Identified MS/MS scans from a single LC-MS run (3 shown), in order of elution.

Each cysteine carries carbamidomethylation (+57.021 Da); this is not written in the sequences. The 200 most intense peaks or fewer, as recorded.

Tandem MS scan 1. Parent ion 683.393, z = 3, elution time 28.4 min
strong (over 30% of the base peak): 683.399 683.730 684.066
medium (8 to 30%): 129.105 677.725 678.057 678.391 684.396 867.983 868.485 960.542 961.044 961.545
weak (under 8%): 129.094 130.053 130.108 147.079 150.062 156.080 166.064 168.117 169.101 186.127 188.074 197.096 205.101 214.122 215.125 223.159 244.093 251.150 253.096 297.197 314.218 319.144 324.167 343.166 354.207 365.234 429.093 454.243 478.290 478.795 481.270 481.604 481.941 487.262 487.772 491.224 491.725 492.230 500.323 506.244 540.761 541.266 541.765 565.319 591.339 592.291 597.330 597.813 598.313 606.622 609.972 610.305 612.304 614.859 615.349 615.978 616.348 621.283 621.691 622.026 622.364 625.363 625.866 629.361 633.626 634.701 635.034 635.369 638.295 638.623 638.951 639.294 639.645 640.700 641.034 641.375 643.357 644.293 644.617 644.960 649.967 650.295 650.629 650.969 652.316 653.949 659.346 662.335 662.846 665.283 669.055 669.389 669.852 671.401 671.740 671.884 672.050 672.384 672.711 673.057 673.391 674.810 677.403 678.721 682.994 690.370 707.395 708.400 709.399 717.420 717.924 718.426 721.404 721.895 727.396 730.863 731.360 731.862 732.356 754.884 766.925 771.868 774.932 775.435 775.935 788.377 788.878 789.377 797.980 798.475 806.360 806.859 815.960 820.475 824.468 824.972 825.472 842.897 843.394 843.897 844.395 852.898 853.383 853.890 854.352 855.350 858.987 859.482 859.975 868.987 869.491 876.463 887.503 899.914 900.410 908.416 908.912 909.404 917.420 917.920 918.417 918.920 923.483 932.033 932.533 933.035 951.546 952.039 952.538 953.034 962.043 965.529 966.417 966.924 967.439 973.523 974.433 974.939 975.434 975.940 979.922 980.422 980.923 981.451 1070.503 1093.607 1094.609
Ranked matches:
  KGKSVDAIRSSVIPRHGLQ (0.99)
PTMs: none | Neutral mass: 2047.157 Da
What each peak is: y1+ = 147.079; y4+ = 454.243; y6+ = 707.395; y6++ = 354.207; y7+ = 820.475; y10+ = 1093.607; y11++ = 625.363; y13++ = 717.420; y14++ = 774.932; y15++ = 824.468; y16++ = 867.983; y17++ = 932.033; y17+++ = 621.691; y18++ = 960.542; y18+++ = 640.700; b2+ = 186.127; b3+ = 314.218; b5+ = 500.323; b6+ = 615.349; b9++ = 478.290; b11++ = 565.319; b12++ = 614.859; b13++ = 671.401; b15++ = 797.980; b18++ = 951.546; y6-NH3+ = 690.370; y15-NH3++ = 815.960; y16-H2O++ = 858.987; y16-NH3++ = 859.482; y18-NH3++ = 952.039; b3-NH3+ = 297.197; b6-H2O+ = 597.330; b6-NH3+ = 598.313; p-H2O+++ = 677.403; p-NH3+++ = 677.725; p+++ = 683.399; b9++ iso1 = 478.795; b6+ iso1 = 616.348; y17+++ iso1 = 622.026; y17+++ iso2 = 622.364; y11++ iso1 = 625.866; y18+++ iso1 = 641.034; p-NH3+++ iso1 = 678.057; p-NH3+++ iso2 = 678.391; p-NH3+++ iso3 = 678.721; p+++ iso1 = 683.730; p+++ iso2 = 684.066; p+++ iso3 = 684.396; y6+ iso1 = 708.400; y6+ iso2 = 709.399; y13++ iso1 = 717.924; y13++ iso2 = 718.426; y14++ iso1 = 775.435; y14++ iso2 = 775.935; b15++ iso1 = 798.475; y15++ iso1 = 824.972; y15++ iso2 = 825.472; y16++ iso1 = 868.485; y16++ iso2 = 868.987; y16++ iso3 = 869.491; y17++ iso1 = 932.533; y17++ iso2 = 933.035; y18-NH3++ iso1 = 952.538; y18-NH3++ iso2 = 953.034; y18++ iso1 = 961.044; y18++ iso2 = 961.545; y18++ iso3 = 962.043; y10+ iso1 = 1094.609

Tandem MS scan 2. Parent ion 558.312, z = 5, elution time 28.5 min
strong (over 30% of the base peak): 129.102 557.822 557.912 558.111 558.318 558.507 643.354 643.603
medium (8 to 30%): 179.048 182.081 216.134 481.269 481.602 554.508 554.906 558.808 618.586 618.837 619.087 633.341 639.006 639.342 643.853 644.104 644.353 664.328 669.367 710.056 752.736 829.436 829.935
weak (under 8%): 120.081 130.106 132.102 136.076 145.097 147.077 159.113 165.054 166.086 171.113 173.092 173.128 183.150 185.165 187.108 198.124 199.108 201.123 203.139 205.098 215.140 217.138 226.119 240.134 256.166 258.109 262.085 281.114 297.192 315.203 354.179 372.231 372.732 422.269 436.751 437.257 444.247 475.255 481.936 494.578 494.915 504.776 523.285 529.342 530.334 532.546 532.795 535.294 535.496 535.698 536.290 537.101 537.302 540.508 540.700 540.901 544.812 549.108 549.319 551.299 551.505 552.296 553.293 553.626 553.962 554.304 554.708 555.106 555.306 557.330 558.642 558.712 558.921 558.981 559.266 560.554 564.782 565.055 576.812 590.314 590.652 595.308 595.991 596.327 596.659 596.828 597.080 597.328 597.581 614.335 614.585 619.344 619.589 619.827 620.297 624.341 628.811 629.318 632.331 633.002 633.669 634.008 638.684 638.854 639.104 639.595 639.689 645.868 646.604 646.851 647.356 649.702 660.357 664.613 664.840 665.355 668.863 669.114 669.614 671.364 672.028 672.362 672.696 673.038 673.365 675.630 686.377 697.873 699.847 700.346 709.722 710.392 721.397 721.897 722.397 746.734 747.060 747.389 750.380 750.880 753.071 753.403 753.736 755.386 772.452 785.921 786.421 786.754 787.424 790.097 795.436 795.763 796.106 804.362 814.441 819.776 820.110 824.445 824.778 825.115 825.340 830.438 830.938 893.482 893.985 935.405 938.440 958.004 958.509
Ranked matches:
  SKVSKELVEKSEAVRQDEQQRKAL at M+2 (0.99)
PTMs: none | Neutral mass: 2786.524 Da (M+2 peak)
What each peak is: y1+ = 132.102; y2+ = 203.139; y6++ = 372.231; y7++ = 436.751; y12++ = 721.397; y12+++ = 481.269; y13++ = 785.921; y14++ = 829.436; y14+++ = 553.293; y15++ = 893.482; y15+++ = 595.991; y16++ = 958.004; y16+++ = 639.006; y17+++ = 672.028; y18+++ = 709.722; y19+++ = 752.736; y20+++ = 795.436; y21+++ = 824.445; b2+ = 216.134; b3+ = 315.203; b5+ = 530.334; b7+ = 772.452; b17+++ = 638.684; b2-H2O+ = 198.124; b2-NH3+ = 199.108; b3-H2O+ = 297.192; p-H2O^5 = 554.304; p-NH3^5 = 554.508; p^5 = 557.912; int(VSKE) = 444.247; b2+ iso1 = 217.138; y6++ iso1 = 372.732; y7++ iso1 = 437.257; y12+++ iso1 = 481.602; y12+++ iso2 = 481.936; y14+++ iso1 = 553.626; y14+++ iso2 = 553.962; p-NH3^5 iso1 = 554.708; p-NH3^5 iso2 = 554.906; p-NH3^5 iso3 = 555.106; p^5 iso1 = 558.111; y15+++ iso1 = 596.327; y15+++ iso2 = 596.659; y16+++ iso1 = 639.342; y17+++ iso1 = 672.362; y17+++ iso2 = 672.696; y18+++ iso1 = 710.056; y18+++ iso2 = 710.392; y12++ iso1 = 721.897; y12++ iso2 = 722.397; y19+++ iso1 = 753.071; y19+++ iso2 = 753.403; y19+++ iso3 = 753.736; y13++ iso1 = 786.421; y21+++ iso1 = 824.778; y21+++ iso2 = 825.115; y14++ iso1 = 829.935; y14++ iso2 = 830.438; y14++ iso3 = 830.938; y15++ iso1 = 893.985; y16++ iso1 = 958.509

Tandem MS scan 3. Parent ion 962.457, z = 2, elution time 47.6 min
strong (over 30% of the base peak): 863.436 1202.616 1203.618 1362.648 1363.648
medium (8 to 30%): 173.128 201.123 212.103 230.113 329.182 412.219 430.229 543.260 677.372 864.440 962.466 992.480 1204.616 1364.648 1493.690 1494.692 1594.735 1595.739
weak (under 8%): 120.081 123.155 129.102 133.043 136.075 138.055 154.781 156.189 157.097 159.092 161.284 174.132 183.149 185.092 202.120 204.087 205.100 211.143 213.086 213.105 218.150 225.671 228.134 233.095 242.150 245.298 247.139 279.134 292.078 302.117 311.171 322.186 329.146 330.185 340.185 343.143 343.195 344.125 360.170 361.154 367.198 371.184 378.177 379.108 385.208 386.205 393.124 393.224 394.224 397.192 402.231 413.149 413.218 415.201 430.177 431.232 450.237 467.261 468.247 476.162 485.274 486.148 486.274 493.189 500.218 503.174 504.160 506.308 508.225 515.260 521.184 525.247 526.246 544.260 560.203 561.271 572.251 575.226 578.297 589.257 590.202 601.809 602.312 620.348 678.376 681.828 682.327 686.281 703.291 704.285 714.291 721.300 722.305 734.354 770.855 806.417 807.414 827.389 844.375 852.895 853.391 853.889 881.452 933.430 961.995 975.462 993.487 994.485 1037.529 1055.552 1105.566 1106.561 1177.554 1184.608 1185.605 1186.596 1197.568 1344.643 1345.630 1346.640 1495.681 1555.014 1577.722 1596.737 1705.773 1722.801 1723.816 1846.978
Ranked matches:
  SIQTMCPIEGEGNIARF at M+1 (0.99)
PTMs: only the fixed ones | Neutral mass: 1922.899 Da (M+1 peak)
What each peak is: y2+ = 322.186; y3+ = 393.224; y4+ = 506.308; y5+ = 620.348; y6+ = 677.372; y7+ = 806.417; y8+ = 863.436; y9+ = 992.480; y10+ = 1105.566; y11+ = 1202.616; y11++ = 601.809; y12+ = 1362.648; y12++ = 681.828; y13+ = 1493.690; y14+ = 1594.735; y15+ = 1722.801; b2+ = 201.123; b3+ = 329.182; b4+ = 430.229; b5+ = 561.271; b6+ = 721.300; y11-H2O+ = 1184.608; y12-H2O+ = 1344.643; y12-NH3+ = 1345.630; y14-NH3+ = 1577.722; y15-NH3+ = 1705.773; y15-H2O++ = 852.895; b3-H2O+ = 311.171; b4-H2O+ = 412.219; b5-H2O+ = 543.260; b6-H2O+ = 703.291; a2+ = 173.128; int(PI-CO) = 183.149; int(QT-CO) = 202.120; int(TM-CO) = 205.100; int(PI) = 211.143; int(QT-H2O) = 212.103; int(NI) = 228.134; int(QT) = 230.113; int(TM) = 233.095; int(IQ) = 242.150; int(MC) = 292.078; int(PIE) = 340.185; int(QTM-H2O) = 343.143; int(IQT) = 343.195; int(QTM) = 361.154; int(TMC) = 393.124; int(CPIE) = 500.218; int(QTMC) = 521.184; imm F = 120.081; imm C(cam) = 133.043; a2+ iso1 = 174.132; int(QT-H2O) iso1 = 213.105; b3+ iso1 = 330.185; y3+ iso1 = 394.224; b4-H2O+ iso1 = 413.218; b4+ iso1 = 431.232; b5-H2O+ iso1 = 544.260; y11++ iso1 = 602.312; y6+ iso1 = 678.376; y12++ iso1 = 682.327; b6+ iso1 = 722.305; y7+ iso1 = 807.414; y15-H2O++ iso1 = 853.391; y15-H2O++ iso2 = 853.889; y8+ iso1 = 864.440; y9+ iso1 = 993.487; y9+ iso2 = 994.485; y10+ iso1 = 1106.561; y11-H2O+ iso1 = 1185.605; y11+ iso1 = 1203.618; y11+ iso2 = 1204.616; y12-NH3+ iso1 = 1346.640; y12+ iso1 = 1363.648; y12+ iso2 = 1364.648; y13+ iso1 = 1494.692; y14+ iso1 = 1595.739; y14+ iso2 = 1596.737; y15+ iso1 = 1723.816

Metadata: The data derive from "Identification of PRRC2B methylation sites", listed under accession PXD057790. This one is from Homo sapiens. Conditions of this sample: strain: HEK 293T; extract: chymotrypsin digest. Enzyme: chymotrypsin. Spectra were recorded on Q Exactive using HCD fragmentation.